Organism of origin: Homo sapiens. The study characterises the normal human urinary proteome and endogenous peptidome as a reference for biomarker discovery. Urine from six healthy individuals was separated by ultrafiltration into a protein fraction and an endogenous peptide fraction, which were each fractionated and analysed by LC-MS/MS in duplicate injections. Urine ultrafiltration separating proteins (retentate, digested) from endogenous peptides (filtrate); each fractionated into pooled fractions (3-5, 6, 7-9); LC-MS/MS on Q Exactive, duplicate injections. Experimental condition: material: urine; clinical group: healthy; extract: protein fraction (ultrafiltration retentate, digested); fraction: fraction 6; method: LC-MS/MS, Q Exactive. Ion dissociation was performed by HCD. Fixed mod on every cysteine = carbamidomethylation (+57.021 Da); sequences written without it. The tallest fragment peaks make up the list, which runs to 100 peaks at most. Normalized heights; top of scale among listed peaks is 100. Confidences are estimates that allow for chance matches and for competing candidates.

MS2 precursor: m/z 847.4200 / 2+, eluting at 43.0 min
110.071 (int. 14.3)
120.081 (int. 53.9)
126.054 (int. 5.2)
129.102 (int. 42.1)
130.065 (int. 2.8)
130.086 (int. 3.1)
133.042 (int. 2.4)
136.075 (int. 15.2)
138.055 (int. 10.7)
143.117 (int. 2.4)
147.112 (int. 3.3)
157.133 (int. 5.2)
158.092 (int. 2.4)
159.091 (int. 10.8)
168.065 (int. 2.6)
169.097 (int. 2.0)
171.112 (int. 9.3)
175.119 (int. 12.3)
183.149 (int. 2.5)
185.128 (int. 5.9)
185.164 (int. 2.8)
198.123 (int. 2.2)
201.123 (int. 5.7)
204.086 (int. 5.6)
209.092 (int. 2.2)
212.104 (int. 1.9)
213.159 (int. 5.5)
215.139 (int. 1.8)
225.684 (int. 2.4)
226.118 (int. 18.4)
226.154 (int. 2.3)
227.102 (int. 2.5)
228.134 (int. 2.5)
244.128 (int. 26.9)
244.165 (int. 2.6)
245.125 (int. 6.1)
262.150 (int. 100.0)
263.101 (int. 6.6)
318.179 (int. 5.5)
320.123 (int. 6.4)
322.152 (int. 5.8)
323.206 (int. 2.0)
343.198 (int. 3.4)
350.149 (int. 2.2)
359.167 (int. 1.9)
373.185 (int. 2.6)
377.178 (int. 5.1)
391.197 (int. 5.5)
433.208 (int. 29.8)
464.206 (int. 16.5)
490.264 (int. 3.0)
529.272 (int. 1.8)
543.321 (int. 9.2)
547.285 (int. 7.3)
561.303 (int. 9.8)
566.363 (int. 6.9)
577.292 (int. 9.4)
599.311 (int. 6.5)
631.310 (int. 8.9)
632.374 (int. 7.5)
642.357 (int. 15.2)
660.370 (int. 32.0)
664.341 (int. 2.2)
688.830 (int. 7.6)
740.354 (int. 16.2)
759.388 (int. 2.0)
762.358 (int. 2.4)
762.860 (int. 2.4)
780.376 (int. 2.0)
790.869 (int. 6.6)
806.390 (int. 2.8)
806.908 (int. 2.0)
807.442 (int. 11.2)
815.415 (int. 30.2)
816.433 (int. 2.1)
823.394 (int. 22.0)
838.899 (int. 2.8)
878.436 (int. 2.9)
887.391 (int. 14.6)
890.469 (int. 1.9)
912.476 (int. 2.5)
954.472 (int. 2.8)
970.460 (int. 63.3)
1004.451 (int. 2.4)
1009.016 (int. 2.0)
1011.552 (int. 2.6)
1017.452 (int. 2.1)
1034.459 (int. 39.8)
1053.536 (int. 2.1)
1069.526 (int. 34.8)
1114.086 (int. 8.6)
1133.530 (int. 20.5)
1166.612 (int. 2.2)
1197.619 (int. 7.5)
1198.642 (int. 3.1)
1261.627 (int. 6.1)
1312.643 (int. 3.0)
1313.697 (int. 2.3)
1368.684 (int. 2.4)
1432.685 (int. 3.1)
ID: LGFDKVFM[Oxidation]YLSDSR
Confidence: almost certain
PTMs: oxidation on M8; Calculated mass: 1692.8181 Da; Precursor mass error: +4.3 ppm; Cleavages seen: 13 of 13; Protein's organism: Homo sapiens; Precursor neutral mass: 1692.825 Da
Interpreted peaks:
mz,ion
120.08,imm. F
136.08,imm. Y
143.12,a2+
158.09,y1-NH3+
171.11,b2+
175.12,y1+
201.12,int. LS
244.13,int. DK
245.13,y2-NH3+
262.15,y2+
263.10,int. FD
318.18,b3+
320.12,int. GFD
343.20,int. DKV
359.17,y3-H2O+
377.18,y3+
391.20,int. FDK
433.21,b4+
464.21,y4+
490.26,int. FDKV
561.30,b5+
577.29,y5+
599.31,y10-CH4SO++
631.31,y10++
632.37,a6+
642.36,b6-H2O+
660.37,b6+
688.83,y11++
740.35,y6+
762.36,y12++
762.86,y12++ iso1
790.87,y13++
807.44,b7+
815.42,parent-CH4SO++
823.39,y7-CH4SO+
838.90,parent-NH3++
887.39,y7+
890.47,b8-CH4SO+
954.47,b8+
970.46,y8-CH4SO+
1034.46,y8+
1053.54,b9-CH4SO+
1069.53,y9-CH4SO+
1133.53,y9+
1197.62,y10-CH4SO+
1261.63,y10+
1312.64,y11-CH4SO+
1368.68,b12-CH4SO+
1432.69,b12+